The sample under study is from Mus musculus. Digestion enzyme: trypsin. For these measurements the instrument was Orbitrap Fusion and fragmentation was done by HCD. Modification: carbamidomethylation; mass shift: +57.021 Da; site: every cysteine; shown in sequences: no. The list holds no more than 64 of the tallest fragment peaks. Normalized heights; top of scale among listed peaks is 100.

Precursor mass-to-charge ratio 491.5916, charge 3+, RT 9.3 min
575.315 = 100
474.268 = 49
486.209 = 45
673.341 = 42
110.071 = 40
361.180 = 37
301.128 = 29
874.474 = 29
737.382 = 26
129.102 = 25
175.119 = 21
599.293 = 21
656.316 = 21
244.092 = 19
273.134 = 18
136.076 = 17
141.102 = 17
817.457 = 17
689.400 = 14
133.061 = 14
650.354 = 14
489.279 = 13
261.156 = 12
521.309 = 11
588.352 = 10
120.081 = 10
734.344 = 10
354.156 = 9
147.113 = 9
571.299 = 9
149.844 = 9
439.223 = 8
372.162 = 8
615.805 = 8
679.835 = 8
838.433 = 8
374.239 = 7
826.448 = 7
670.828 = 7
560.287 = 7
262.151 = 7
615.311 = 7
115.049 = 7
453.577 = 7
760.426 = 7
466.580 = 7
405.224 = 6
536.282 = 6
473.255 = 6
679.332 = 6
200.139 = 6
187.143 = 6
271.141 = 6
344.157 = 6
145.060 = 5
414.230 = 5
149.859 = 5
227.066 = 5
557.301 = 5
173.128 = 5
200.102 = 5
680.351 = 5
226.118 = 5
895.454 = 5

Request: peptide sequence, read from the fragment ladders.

Converting the precursor at m/z 491.5916 (3+) to neutral mass gives 1471.753 Da.

y series read C-terminus first; origin at water plus a proton (19.018):
y1 175.119: +156.101 = R
y? 361.180: +186.061 = possibly W, or A + D, or E + G (order not shown)
y? 474.268: +113.088 = L/I
y? 575.315: +101.047 = T
y? 817.457: +242.142 = possibly E + L/I, or K + N (order not shown)
y? 874.474: +57.017 = G
Remaining mass between the last y ion and MH+: 598.29 = a gap, left open

Stepping through the b ions from the N-terminus, beginning from a proton (1.007):
b2 301.128: +300.121 = possibly H + Y, or N + W (order not shown)
b3 372.162: +71.034 = A
b4 486.209: +114.047 = N
b5 599.293: +113.084 = L/I
b6 656.316: +57.023 = G

The steps fix [300.121 Da]ANLG[242.142 Da]TL[186.061 Da]R, where a mass stands for residues that they leave open. Leu and Ile weigh the same, so both are written L.

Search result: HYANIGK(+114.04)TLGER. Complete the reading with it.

300.121 Da is HY, whose residues add up to 300.122.
242.142 Da is K(+114.04), whose residues add up to 242.138.
186.061 Da is GE, whose residues add up to 186.064.
Total: 1471.753 Da calculated, 1471.753 Da from the precursor.

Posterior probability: 99%
Explained peaks: 175.119 -> y1 +R, 361.180 -> y3 +GE, 474.268 -> y4 +L, 575.315 -> y5 +T, 817.457 -> y6 +K(+114.04), 874.474 -> y7 +G, 301.128 -> b2 +HY, 372.162 -> b3 +A, 486.209 -> b4 +N, 599.293 -> b5 +I, 656.316 -> b6 +G, 344.157 -> y3-NH3, 557.301 -> y5-H2O, 354.156 -> b3-H2O, 273.134 -> a2, 571.299 -> a5, 110.071 -> imm(H), 136.076 -> imm(Y)
Another precursor seems to contribute: SGTSEFLNK (2+), giving 145.060 -> b2, 147.113 -> y1, 261.156 -> y2, 374.239 -> y3, 521.309 -> y4, 650.354 -> y5, 737.382 -> y6, 838.433 -> y7, 895.454 -> y8